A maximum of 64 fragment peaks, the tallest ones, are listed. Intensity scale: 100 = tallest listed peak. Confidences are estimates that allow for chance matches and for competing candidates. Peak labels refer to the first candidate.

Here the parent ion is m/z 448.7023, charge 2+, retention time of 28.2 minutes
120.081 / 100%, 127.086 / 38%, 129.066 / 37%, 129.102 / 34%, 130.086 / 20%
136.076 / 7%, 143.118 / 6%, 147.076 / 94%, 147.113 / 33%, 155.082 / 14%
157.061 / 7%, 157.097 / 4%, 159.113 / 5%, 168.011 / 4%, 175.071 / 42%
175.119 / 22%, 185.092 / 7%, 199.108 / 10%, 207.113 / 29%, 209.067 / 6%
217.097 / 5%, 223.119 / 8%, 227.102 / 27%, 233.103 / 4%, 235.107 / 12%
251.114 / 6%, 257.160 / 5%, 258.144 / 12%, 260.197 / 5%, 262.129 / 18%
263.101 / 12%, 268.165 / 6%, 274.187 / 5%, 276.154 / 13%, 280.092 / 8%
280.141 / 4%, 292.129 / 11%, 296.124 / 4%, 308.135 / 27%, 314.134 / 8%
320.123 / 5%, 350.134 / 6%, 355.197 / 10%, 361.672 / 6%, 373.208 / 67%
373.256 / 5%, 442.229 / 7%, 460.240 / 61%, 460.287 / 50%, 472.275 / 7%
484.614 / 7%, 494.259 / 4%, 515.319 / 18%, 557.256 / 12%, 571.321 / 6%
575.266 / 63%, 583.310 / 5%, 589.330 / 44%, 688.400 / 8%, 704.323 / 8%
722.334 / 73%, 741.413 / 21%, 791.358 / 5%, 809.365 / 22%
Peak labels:
| m/z | ion |
|---|---|
| 147.113 | y1 +K |
| 276.154 | y2 +E |
| 373.208 | y3 +P |
| 460.240 | y4 +S |
| 575.266 | y5 +D |
| 722.334 | y6 +F |
| 361.672 | y6²⁺ |
| 809.365 | y7 +S |
| 175.071 | b2 +SS |
| 129.102 | y1-H2O |
| 130.086 | y1-NH3 |
| 258.144 | y2-H2O |
| 355.197 | y3-H2O |
| 442.229 | y4-H2O |
| 557.256 | y5-H2O |
| 704.323 | y6-H2O |
| 791.358 | y7-H2O |
| 157.061 | b2-H2O |
| 147.076 | a2 |
| 157.097 | SP-CO internal |
| 185.092 | SP internal |
| 199.108 | PE-CO internal |
| 207.113 | SF-CO internal |
| 217.097 | SF-H2O internal |
| 227.102 | PE internal |
| 235.107 | SF internal |
| 263.101 | FD internal |
| 296.124 | SPE-H2O internal |
| 314.134 | SPE internal |
| 350.134 | SFD internal |
| 120.081 | imm. F |
Possible peptides:
#1 SSFDSPEK: 99%
Monoisotopic mass: 895.3923 Da | Mass error: -2.5 ppm | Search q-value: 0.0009 | Measured neutral mass: 895.390 Da

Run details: The sample derives from Marchantia polymorpha. Enzyme used for proteolysis: trypsin. Spectra were acquired by HCD fragmentation; the instrument was Orbitrap Exploris 480.